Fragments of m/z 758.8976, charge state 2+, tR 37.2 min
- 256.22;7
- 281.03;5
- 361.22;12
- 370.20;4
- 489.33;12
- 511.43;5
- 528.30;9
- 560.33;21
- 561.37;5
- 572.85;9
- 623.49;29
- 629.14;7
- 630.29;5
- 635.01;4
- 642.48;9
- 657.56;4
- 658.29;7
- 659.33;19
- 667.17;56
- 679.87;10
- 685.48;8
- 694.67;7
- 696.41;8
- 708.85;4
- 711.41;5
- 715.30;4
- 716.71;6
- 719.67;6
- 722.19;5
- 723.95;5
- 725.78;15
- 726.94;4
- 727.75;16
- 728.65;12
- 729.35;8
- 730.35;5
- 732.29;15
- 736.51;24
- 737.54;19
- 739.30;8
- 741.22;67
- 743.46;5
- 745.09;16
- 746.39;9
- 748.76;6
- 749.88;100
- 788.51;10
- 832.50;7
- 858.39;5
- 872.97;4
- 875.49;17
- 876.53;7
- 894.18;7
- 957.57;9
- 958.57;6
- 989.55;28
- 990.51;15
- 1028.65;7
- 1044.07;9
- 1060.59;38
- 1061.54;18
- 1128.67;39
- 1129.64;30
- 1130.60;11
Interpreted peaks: 361.22 y(2) +WR | 489.33 y(3) +Q | 560.33 y(4) +A | 659.33 y(5) +V | 788.51 y(6) +E | 875.49 y(7) +S | 989.55 y(8) +N | 1060.59 y(9) +A | 623.49 y(10)²⁺ +K[Carbamidomethyl] | 667.17 y(11)²⁺ +S | 528.30 b(5) | 642.48 b(6) +N | 729.35 b(7) +S | 957.57 b(9) +EV | 1028.65 b(10) +A | 511.43 b(5)-NH3 | 711.41 b(7)-H2O | 1128.67 a(11) | 749.88 prec-H2O²⁺ | 561.37 y(4)+i | 876.53 y(7)+i | 958.57 b(9)+i | 990.51 y(8)+i | 1061.54 y(9)+i
Interpretation: ALSK[Carbamidomethyl]ANSEVAQWR
Assignment confidence: 70%

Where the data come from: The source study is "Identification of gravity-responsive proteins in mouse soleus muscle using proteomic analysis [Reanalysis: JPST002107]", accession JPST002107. The sample was obtained from Mus musculus. Recorded for this sample: strain: C57BL/6J; material: soleus muscle; treatment: hypergravity. The protease here was trypsin. MS used: LTQ Orbitrap Elite. Fragment masses are of low resolution, good to about 0.5 m/z.